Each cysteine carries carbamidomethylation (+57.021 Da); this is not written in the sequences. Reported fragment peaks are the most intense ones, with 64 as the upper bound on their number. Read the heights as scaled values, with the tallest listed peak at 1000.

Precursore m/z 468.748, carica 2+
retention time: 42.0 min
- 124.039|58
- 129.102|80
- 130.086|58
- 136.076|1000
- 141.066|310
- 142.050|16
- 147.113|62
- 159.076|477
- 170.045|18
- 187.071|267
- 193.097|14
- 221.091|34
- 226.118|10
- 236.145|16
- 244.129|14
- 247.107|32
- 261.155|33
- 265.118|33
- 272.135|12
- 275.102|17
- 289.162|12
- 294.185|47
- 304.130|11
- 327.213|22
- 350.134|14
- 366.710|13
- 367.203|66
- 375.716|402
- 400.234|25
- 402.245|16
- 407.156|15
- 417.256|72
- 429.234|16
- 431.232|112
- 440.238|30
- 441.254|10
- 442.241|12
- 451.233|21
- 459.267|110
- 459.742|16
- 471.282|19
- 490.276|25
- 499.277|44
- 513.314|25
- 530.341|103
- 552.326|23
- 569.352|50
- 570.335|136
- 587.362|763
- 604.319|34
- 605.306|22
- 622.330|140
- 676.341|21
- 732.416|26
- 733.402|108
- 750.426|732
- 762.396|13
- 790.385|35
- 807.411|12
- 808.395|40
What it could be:
  GEYGLRNK (99%)
Calculated mass: 935.4825 Da
Explained intensity: 81%
Bond coverage: 7 of 7
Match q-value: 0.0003
Protein match: Small ribosomal subunit protein uS4 (LOC113502023, A0A7E5WFJ6)
Taxon: Trichoplusia ni
Order taken from the database: none
Matched peaks:
129.102	y1-H2O
130.086	y1-NH3
136.076	Imm-Y
147.113	y1
159.076	a2
187.071	b2
193.097	internal YG-CO
221.091	internal YG
244.129	y2-NH3
261.155	y2
294.185	y5++
327.213	internal GLR
350.134	b3
367.203	y6-NH3++
375.716	y6++
400.234	y3-NH3
407.156	b4
417.256	y3
431.232	y7-H2O++
440.238	y7++
441.254	internal GLRN
459.742	prec-H2O++
490.276	internal YGLR
513.314	y4-NH3
530.341	y4
570.335	y5-NH3
587.362	y5
676.341	b6
733.402	y6-NH3
750.426	y6
790.385	b7

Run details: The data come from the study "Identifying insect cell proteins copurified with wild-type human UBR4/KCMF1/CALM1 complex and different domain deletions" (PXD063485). Species sampled: Trichoplusia ni. Recorded for this sample: strain: High Five cells; material: purified recombinant human UBR4/KCMF1/CALM1 complex with copurified insect proteins; extract: HisTrap affinity and size-exclusion purification. The enzyme used for digestion was trypsin. The instrument was Orbitrap Exploris 480, and the fragmentation method was HCD.